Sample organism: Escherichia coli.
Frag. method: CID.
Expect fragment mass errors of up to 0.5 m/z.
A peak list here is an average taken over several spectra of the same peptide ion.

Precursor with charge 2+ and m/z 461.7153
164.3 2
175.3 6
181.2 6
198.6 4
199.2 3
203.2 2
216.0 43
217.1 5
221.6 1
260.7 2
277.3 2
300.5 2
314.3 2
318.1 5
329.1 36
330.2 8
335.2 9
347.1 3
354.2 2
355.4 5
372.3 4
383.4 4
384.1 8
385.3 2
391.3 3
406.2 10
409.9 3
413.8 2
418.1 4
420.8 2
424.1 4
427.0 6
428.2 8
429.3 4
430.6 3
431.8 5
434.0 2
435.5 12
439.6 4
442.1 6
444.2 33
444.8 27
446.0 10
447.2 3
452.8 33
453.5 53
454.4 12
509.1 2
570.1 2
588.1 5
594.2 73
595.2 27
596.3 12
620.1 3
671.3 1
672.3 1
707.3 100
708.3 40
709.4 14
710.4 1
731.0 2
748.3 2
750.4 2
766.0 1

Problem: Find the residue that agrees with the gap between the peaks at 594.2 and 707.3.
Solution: With a residue mass of 113.1, leucine or isoleucine (L/I) matches the gap of 113.1.

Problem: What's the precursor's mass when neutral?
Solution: It is 921.416 Da, since (m/z − 1.00728) × 2 gives that value.

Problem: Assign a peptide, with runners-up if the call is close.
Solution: SQLMGAC(+57.02)R (almost certain, 99%)

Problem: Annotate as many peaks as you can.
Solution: 199.2 (b_2-NH3); 216.0 (b_2); 318.1 (y_2-NH3); 329.1 (b_3); 335.2 (y_2); 406.2 (y_3); 442.1 (b_4-H2O); 452.8 (parent-H2O++); 453.5 (parent-NH3++); 594.2 (y_5); 595.2 (y_5 M+1); 707.3 (y_6); 708.3 (y_6 M+1)

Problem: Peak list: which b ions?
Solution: b2 and b3.

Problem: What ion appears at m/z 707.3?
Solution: That's y_6 at m/z 707.3, in other words the last 6 residues (LMGACR), charge 1+.